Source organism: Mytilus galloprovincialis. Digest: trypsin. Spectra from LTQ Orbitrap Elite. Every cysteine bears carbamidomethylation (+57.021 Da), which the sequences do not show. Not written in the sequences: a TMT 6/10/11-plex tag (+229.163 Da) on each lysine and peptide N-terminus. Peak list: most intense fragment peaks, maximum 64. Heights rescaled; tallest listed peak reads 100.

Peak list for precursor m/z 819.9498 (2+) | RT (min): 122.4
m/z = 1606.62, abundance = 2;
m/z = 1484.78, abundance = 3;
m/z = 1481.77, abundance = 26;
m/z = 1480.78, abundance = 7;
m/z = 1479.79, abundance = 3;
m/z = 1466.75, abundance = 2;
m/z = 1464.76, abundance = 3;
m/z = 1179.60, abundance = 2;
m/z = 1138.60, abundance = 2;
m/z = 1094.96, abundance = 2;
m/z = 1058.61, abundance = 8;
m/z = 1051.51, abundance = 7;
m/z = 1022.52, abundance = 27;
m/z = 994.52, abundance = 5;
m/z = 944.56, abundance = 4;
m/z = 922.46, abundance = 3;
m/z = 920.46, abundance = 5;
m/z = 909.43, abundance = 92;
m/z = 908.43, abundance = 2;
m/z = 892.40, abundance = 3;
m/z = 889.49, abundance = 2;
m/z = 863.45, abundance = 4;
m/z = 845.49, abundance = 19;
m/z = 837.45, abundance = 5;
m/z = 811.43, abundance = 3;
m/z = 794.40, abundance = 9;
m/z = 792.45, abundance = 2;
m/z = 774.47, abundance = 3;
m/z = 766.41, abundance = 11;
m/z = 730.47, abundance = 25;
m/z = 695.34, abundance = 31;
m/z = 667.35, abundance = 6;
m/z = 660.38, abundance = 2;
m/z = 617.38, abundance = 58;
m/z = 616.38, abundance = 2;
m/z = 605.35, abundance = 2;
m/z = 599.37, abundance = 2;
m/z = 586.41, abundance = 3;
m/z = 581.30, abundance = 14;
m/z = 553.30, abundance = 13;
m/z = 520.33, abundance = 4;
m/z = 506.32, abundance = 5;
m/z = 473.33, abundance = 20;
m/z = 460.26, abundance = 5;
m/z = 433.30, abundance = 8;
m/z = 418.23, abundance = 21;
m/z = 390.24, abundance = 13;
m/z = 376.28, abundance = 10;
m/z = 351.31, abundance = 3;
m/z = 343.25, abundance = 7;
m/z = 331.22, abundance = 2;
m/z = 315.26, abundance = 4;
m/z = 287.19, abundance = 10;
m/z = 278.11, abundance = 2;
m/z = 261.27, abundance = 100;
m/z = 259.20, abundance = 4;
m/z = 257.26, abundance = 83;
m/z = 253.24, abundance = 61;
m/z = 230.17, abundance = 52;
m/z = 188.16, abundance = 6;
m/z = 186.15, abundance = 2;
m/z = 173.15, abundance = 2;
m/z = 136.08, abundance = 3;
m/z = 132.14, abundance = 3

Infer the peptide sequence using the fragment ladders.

Precursor m/z 819.9498 at 2+ works out to 1637.885 Da neutral mass.

The y series goes from the C-terminus, and its starting value is water plus a proton (19.018):
y1 376.28: +357.26 = K(+229.16)
y2 433.30: +57.02 = G
y3 520.33: +87.03 = S
y4 617.38: +97.05 = P
y5 730.47: +113.09 = L/I
y6 845.49: +115.02 = D
y7 944.56: +99.07 = V
y8 1058.61: +114.05 = N
Final y -> MH+: 580.28 = an unresolved gap

b series, reading in from the N-terminus, initial value a proton (1.007):
b1 287.19: +286.18 = G with the terminal +229.16
b2 418.23: +131.04 = M
b3 581.30: +163.07 = Y
b4 695.34: +114.04 = N
b5 794.40: +99.06 = V
b6 909.43: +115.03 = D
b7 1022.52: +113.09 = L/I

GMYNVDLPSGK is the matched peptide, and its calculated mass is 1637.885 Da. These steps cannot tell L from I.

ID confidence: confident
Marked peaks:
* 136.08 = immonium Y
* 230.17 = tag ion
* 259.20 = a1+
* 278.11 = internal YN
* 287.19 = b1+
* 376.28 = y1+
* 390.24 = a2+
* 418.23 = b2+
* 433.30 = y2+
* 520.33 = y3+
* 553.30 = a3+
* 581.30 = b3+
* 599.37 = y4-H2O+
* 617.38 = y4+
* 667.35 = a4+
* 695.34 = b4+
* 730.47 = y5+
* 766.41 = a5+
* 794.40 = b5+
* 811.43 = prec-NH3++
* 845.49 = y6+
* 892.40 = b6-NH3+
* 909.43 = b6+
* 944.56 = y7+
* 994.52 = a7+
* 1022.52 = b7+
* 1058.61 = y8+